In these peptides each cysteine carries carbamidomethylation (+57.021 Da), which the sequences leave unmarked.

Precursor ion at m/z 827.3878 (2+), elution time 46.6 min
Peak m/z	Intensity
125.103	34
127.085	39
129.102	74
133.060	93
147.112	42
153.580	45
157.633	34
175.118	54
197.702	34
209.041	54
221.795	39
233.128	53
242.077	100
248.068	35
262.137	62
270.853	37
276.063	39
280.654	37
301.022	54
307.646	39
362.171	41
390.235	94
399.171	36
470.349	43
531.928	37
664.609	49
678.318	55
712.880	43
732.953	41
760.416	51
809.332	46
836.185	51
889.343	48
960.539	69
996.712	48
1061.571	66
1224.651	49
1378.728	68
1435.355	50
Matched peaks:
y1 +K: 147.112
y2 +D: 262.137
y3 +K: 390.235
y6 +QEI: 760.416
y8 +SL: 960.539
y9 +T: 1061.571
y10 +Y: 1224.651
y12 +GP: 1378.728
b2 +DC: 276.063
y1-H2O: 129.102
a2: 248.068
int. PYT: 362.171
Match: DCGPYTSLQEIKDK, probability 99%
Mods: only the fixed ones; Chemical formula: C70H112N18O26S; Precursor mass error: -6.4 ppm; Intensity explained: 35%; Taxon: Nitrospira moscoviensis; Order not fixed by the main ion series: D1-C2, G3-P4, S7-L8, Q9-I11

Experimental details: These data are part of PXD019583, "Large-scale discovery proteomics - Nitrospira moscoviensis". In terms of species, the sample is from Nitrospira moscoviensis. Sample details: run type: fraction series; strain: M-1; genome: NZ_CP011801.1; material: cells; medium: NOB mineral salts medium with nitrite; setting: membrane bioreactor, steady state; extract: soluble protein fraction, high pH reversed-phase fractionated; fraction: high pH fraction 3. Cleavage enzyme: trypsin. Data were collected on Q Exactive.